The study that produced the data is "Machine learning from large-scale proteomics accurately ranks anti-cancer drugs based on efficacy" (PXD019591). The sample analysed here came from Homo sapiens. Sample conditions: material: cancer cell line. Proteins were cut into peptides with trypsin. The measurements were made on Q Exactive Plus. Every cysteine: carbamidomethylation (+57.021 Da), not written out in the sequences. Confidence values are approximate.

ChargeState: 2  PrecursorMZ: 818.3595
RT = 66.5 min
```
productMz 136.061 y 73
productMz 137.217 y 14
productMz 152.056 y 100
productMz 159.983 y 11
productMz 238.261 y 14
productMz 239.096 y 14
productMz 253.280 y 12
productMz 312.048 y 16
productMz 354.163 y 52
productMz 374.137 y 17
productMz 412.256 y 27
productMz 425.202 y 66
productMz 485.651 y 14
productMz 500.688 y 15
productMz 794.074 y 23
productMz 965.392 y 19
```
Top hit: (-17.03)-QELAVFCS(+79.97)PEPPAK
ID confidence: 90%
Elemental formula: C70H107N16O25PS | Calculated monoisotopic mass: 1634.7052 Da | Precursor mass error: -0.4 ppm | Bonds covered: 4 of 13 | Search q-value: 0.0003 | Organism: Homo sapiens | Precursor neutral mass: 1634.704 Da | Order not fixed by the main ion series: Q1-L3, V5-F6, C7-E10, P11-K14
Annotated peaks:
mz,ion
412.256,y(4)+
965.392,y(8)+
354.163,b(3)+
425.202,b(4)+